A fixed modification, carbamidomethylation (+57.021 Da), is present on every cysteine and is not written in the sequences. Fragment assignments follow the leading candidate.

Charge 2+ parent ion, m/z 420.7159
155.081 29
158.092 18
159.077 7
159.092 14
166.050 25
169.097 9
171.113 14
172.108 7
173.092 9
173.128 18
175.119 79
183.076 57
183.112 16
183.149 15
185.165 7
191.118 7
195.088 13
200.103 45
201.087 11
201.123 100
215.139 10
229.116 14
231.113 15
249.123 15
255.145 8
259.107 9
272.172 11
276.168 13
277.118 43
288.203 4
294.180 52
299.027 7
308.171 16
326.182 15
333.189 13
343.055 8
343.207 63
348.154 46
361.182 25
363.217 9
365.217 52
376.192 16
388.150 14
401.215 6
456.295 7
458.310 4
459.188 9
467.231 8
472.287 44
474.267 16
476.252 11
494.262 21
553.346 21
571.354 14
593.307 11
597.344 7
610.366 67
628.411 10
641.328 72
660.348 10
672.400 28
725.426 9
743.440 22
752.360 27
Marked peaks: y2 +FK 294.180, y3 +A 365.217, y4 +E 494.262, y5 +F 641.328, b2 +AQ 200.103, y2-H2O 276.168, y4-H2O 476.252, y6-NH3 752.360, y6-H2O^2+ 376.192, b2-NH3 183.076, b4-NH3 459.188, a2 172.108, int FEA 348.154
Sequence: AQFEAFK (prob. 95%)
PTMs: none | Theoretical neutral mass: 839.4178 Da | Intensity explained: 31% | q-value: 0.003

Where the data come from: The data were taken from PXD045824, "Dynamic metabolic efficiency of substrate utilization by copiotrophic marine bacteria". Species in the dataset: Alteromonas macleodii and Ruegeria pomeroyi DSS-3. Sample details: strain: DSS-3; material: cells; medium: acetate. Proteins were cut into peptides with trypsin. Acquisition was done on Orbitrap Fusion.